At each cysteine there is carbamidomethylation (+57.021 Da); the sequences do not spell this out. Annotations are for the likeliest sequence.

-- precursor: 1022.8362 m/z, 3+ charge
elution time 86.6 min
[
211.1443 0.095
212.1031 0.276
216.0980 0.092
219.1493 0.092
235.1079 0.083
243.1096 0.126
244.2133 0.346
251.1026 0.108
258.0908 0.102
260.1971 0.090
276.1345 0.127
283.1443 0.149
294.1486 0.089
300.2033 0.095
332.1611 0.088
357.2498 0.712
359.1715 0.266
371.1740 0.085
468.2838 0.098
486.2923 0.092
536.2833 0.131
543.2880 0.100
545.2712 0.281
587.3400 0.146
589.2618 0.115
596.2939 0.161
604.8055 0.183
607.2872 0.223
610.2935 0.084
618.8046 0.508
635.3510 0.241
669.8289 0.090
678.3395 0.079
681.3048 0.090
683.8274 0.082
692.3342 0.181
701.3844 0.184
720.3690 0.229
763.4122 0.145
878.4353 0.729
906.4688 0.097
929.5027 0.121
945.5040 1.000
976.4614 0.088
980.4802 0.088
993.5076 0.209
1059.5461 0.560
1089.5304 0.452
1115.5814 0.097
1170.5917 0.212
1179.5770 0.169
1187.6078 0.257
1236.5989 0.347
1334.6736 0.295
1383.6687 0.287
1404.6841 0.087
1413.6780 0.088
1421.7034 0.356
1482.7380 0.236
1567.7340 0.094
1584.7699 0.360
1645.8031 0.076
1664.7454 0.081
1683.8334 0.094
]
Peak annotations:
| m/z | ion |
|---|---|
| 260.1971 | y2 |
| 357.2498 | y3 |
| 486.2923 | y4 |
| 587.3400 | y5 |
| 701.3844 | y6 |
| 945.5040 | y8 |
| 1059.5461 | y9 |
| 1187.6078 | y10 |
| 1334.6736 | y11 |
| 1421.7034 | y12 |
| 1584.7699 | y13 |
| 1683.8334 | y14 |
| 536.2833 | b5 |
| 635.3510 | b6 |
| 763.4122 | b8 |
| 878.4353 | b9 |
| 1089.5304 | b11 |
| 545.2712 | b11++ |
| 1236.5989 | b12 |
| 618.8046 | b12++ |
| 1383.6687 | b13 |
| 692.3342 | b13++ |
| 1482.7380 | b14 |
| 1645.8031 | b15 |
| 468.2838 | y4-H2O |
| 1404.6841 | y12-NH3 |
| 1567.7340 | y13-NH3 |
| 980.4802 | y16-H2O++ |
| 610.2935 | b12-NH3++ |
| 683.8274 | b13-NH3++ |
| 211.1443 | internal-PL |
| 212.1031 | internal-PN |
| 216.0980 | internal-NT |
| 235.1079 | internal-SF |
| 243.1096 | internal-QN |
| 251.1026 | internal-YS |
| 276.1345 | internal-FQ |
| 359.1715 | internal-PNF |
| 589.2618 | internal-PFNTE |
Top hit: LGDLHVGADPNFFVYSFQNPFNTEPLK, high, 99%
Chemical formula: C144H204N34O41 | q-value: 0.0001 | Taxon: Entamoeba histolytica | Measured neutral mass: 3065.487 Da

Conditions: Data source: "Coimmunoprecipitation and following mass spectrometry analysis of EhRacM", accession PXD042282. Material from Entamoeba histolytica HM-1:IMSS was analysed. Enzymatic digestion was performed using trypsin. Note that the instrument was Orbitrap Fusion Lumos.